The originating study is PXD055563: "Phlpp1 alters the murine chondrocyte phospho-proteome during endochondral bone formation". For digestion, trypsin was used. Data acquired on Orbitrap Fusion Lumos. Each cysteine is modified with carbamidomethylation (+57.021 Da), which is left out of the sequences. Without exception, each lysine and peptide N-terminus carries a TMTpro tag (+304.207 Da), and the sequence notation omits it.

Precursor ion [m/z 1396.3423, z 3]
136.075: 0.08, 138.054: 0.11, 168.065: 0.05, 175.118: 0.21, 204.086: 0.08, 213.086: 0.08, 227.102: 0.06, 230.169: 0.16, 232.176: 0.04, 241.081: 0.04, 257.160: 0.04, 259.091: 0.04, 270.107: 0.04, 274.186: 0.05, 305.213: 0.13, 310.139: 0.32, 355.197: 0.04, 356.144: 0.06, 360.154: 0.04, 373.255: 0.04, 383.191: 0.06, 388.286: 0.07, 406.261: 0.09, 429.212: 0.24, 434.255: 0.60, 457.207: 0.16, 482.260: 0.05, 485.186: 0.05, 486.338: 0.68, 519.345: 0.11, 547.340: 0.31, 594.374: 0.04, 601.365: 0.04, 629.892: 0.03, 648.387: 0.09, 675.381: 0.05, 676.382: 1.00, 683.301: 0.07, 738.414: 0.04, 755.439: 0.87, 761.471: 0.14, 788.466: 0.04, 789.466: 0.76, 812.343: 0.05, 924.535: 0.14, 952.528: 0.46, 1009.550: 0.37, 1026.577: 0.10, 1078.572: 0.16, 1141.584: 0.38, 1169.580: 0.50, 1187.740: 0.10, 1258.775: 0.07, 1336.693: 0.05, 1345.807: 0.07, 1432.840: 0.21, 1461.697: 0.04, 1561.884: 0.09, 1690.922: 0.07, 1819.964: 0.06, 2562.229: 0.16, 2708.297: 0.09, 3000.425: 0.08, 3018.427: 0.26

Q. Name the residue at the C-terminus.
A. Arginine (R)

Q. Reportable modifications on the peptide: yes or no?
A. None to report.

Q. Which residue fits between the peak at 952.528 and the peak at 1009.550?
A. A gap of 57.022 fits glycine (G), residue mass 57.021.

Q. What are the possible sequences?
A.
* EIELYGCPPDFPEEEEEEEESSAKPGDIVVR (99%)

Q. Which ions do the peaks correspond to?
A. Y immonium at 136.075, y1 at 175.118, internal PD at 213.086, internal PE at 227.102, internal EE-H2O at 241.081, y2-NH3 at 257.160, internal EE at 259.091, internal PGD at 270.107, y2 at 274.186, whole tag at 305.213, internal PPD at 310.139, internal PEE at 356.144, internal PDF at 360.154, y3 at 373.255, internal PGDI at 383.191, a1 at 406.261, b1 at 434.255, internal PPDF at 457.207, internal PGDIV at 482.260, internal PEEE at 485.186, y4 at 486.338, a2 at 519.345, b2 at 547.340, y8++ at 594.374, y5 at 601.365, y9++ at 629.892, a3 at 648.387, b3 at 676.382, internal PPDFPE at 683.301, y7-NH3 at 738.414, y7 at 755.439, a4 at 761.471, b4 at 789.466, a5 at 924.535, b5 at 952.528, b6 at 1009.550, a7 at 1141.584, b7 at 1169.580, y8 at 1187.740, y9 at 1258.775, y10 at 1345.807, y11 at 1432.840, y12 at 1561.884, y13 at 1690.922, y14 at 1819.964, y20 at 2562.229, y24-H2O at 3000.425, y24 at 3018.427

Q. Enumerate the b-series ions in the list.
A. b1, b2, b3, b4, b5, b6 and b7.